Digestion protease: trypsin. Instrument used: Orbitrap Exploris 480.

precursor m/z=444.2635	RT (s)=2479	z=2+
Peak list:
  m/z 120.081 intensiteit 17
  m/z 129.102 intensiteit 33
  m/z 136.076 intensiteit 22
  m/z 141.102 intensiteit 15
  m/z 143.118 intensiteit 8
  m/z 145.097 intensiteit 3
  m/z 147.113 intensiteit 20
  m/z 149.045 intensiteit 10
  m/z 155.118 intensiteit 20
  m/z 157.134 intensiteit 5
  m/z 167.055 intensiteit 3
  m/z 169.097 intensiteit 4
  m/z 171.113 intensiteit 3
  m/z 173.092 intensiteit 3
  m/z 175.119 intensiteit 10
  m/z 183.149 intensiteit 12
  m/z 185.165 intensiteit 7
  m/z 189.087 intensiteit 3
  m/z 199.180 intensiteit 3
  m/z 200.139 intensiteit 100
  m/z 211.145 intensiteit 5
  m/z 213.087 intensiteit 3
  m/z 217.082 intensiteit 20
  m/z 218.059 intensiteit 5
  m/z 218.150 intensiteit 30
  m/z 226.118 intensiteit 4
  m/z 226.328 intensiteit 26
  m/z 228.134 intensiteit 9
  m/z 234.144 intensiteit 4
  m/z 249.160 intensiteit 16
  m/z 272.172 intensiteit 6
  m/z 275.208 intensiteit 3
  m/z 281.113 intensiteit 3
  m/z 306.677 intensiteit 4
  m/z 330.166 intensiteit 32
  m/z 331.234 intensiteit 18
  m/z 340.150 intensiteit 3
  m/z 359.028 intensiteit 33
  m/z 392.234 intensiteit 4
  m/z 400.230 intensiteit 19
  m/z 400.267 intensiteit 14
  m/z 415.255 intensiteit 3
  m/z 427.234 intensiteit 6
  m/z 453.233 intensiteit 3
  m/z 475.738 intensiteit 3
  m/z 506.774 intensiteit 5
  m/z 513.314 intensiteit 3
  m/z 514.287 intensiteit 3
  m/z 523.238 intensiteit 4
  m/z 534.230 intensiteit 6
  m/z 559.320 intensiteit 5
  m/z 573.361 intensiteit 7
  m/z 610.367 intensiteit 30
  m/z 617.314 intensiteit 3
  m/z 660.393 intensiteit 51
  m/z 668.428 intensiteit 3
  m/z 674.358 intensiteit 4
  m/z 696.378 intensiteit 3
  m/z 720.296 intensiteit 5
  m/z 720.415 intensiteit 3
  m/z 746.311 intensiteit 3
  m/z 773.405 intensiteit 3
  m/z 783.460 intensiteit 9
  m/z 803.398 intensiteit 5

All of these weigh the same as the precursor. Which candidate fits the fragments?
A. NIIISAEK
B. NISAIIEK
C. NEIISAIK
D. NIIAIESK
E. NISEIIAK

Answer: E

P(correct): 98%
Matched peaks:
129.102	y1-H2O
147.113	y1
200.139	a2
218.150	y2
228.134	b2
330.166	int ISE
331.234	y3
573.361	y5
660.393	y6